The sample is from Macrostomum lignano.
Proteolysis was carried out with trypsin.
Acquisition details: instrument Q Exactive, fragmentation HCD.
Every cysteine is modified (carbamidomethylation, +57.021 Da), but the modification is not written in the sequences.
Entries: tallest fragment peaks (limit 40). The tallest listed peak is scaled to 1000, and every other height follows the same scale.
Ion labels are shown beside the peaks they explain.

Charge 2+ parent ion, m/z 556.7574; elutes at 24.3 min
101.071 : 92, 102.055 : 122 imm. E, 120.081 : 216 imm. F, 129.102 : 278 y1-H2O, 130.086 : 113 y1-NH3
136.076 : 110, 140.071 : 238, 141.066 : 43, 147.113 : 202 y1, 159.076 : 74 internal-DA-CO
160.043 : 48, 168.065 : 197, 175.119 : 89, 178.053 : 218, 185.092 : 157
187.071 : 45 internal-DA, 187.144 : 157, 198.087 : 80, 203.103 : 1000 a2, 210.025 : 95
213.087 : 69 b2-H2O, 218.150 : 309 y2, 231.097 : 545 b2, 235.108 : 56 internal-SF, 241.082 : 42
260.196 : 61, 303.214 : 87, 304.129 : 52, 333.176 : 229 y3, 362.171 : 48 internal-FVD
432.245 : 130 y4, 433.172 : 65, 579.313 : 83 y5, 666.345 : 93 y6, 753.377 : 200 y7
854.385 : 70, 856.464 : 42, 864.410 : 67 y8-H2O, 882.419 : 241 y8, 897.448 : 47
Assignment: TEESSFVDAK
Confidence: 99%
Mods: none; Calculated mass: 1111.5033 Da; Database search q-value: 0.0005; Protein's organism: Macrostomum lignano; Residues whose order the peaks leave open: T1-E2